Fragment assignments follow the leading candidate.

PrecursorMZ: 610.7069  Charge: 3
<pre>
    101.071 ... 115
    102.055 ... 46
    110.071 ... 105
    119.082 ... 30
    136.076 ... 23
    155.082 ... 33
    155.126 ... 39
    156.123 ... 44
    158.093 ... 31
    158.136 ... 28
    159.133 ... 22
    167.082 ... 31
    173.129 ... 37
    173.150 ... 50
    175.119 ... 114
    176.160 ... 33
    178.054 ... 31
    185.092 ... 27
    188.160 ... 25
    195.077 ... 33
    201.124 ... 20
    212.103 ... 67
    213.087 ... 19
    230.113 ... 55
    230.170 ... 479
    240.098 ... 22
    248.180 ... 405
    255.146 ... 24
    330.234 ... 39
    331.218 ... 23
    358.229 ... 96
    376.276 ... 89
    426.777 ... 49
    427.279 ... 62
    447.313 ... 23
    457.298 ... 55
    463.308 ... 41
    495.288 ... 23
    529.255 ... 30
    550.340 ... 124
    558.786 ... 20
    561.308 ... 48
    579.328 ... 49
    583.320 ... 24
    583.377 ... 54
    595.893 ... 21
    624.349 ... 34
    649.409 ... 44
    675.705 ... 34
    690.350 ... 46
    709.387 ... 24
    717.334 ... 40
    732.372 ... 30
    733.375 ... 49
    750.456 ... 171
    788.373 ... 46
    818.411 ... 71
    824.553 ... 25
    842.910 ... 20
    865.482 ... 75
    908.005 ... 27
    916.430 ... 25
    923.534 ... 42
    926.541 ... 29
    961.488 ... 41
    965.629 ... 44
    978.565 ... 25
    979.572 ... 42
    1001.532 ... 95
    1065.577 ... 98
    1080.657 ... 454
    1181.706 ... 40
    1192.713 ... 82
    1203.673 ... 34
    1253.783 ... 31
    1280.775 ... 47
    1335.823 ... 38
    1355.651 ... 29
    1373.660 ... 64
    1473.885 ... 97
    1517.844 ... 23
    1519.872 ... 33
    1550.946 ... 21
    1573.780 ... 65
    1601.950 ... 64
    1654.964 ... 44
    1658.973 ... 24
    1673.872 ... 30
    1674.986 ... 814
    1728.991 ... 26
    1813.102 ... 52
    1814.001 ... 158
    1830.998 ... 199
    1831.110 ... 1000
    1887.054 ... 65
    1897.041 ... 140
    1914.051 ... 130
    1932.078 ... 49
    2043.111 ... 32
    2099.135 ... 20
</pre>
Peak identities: 101.071 is Q immonium, 110.071 is H immonium, 230.170 is cleaved tag, 330.234 is a1, 358.229 is b1, 376.276 is y1, 426.777 is b3^2, 463.308 is y2, 495.288 is b2, 550.340 is y3, 649.409 is y4, 750.456 is y5, 824.553 is a3, 865.482 is y6, 965.629 is b4, 978.565 is y7, 1080.657 is b5, 1181.706 is b6, 1280.775 is b7, 1335.823 is y8
ID: (tmt)-QHK(tmt)LDTVSSK(tmt)
Confidence: 0.99
Could also be: none
Mods: a TMT 6/10/11-plex tag on the N-terminus, a TMT 6/10/11-plex tag on K3 and a TMT 6/10/11-plex tag on K10
Elemental formula: C72[13C]12H143N18[15N]3O23
Calculated mass: 1829.0979 Da
Precursor error: +0.5 ppm
Share of listed intensity explained: 27%
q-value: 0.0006
Source protein: DNA repair protein RAD50 (RAD50, Q92878)
Protein positions: 836-845
Observed mass: 1829.099 Da

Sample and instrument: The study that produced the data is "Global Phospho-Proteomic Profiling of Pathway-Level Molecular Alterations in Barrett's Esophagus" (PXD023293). The sample was prepared from Homo sapiens. Experimental condition: material: esophageal biopsy; multiplexed: Barrett's esophagus, paired adjacent normal and non-Barrett's control biopsies. Digested with trypsin. Instrument = Q Exactive HF-X. Processing: isotope clusters collapsed and converted to charge 1; other peaks left as measured.